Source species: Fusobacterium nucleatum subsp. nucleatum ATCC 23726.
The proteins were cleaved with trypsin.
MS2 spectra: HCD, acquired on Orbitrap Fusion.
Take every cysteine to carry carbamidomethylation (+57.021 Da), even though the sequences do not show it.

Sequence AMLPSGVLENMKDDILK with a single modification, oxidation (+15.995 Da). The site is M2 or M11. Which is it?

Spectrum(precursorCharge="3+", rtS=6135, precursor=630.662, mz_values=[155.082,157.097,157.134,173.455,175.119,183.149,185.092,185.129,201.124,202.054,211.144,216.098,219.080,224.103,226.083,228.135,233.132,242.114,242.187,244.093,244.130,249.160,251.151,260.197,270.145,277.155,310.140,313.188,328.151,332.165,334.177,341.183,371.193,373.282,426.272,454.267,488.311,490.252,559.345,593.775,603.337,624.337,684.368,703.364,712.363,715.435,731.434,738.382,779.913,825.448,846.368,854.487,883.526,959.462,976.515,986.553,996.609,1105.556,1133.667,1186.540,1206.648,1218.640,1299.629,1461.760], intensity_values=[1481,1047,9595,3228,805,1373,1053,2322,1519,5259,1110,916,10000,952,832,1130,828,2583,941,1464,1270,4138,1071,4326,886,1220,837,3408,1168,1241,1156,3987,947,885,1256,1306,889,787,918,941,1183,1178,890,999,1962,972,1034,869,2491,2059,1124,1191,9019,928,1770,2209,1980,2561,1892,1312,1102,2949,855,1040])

The assignment to M2 agrees with b2 at 219.080, y9 at 1105.556 and y10 at 1218.640, while the assignment to M11 does not. The answer is M2, corresponding to AM(ox)LPSGVLENMKDDILK.

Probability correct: 99%
Assignments: 155.082 [b2-CH4SO], 219.080 [b2], 224.103 [internal PSG-H2O], 242.114 [internal PSG], 242.187 [y2-H2O], 244.130 [internal SGV], 260.197 [y2], 332.165 [b3], 341.183 [internal PSGV], 373.282 [y3], 454.267 [internal PSGVL], 488.311 [y4], 603.337 [y5], 731.434 [y6], 779.913 [y14++], 976.515 [y8], 1105.556 [y9], 1218.640 [y10], 1461.760 [y13]
Looks chimeric with: AISSLTSVHLPAGVGIEIK [z=3] - 185.129 [b2], 559.345 [y5], 715.435 [y7], 883.526 [y9], 996.609 [y10], 1133.667 [y11]